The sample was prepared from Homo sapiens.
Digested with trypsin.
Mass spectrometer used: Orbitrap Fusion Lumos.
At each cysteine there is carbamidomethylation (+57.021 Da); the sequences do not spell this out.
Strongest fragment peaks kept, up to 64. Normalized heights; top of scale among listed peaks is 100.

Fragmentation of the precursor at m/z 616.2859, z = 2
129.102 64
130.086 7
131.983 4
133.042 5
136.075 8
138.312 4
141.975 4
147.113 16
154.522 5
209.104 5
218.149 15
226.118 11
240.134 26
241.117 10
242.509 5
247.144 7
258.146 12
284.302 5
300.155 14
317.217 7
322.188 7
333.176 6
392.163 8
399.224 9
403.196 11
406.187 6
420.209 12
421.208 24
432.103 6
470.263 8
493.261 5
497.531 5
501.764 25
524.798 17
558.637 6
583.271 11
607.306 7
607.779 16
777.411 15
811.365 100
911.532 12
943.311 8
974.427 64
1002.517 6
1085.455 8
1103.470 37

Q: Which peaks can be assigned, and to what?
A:
y1-H2O	129.102
y1-NH3	130.086
immonium Y	136.075
y1	147.113
b2-H2O	240.134
b2-NH3	241.117
b2	258.146
y3	333.176
int(YPM)	392.163
b3-H2O	403.196
y7 2+	406.187
y4	420.209
b3	421.208
y5	583.271
prec-NH3 2+	607.779
y7	811.365
y8	974.427
b9	1085.455
y9	1103.470

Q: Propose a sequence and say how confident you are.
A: KEYPMYSGEK
Chance of being right: 99%
Other possibilities: n/a

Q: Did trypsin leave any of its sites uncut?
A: Yes: after K1 (1 in all).

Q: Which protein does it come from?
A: All-trans-retinol 13,14-reductase (RETSAT, Q6NUM9), residues 165 to 174.

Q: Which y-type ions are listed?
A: y1, y3, y4, y5, y7, y8 and y9.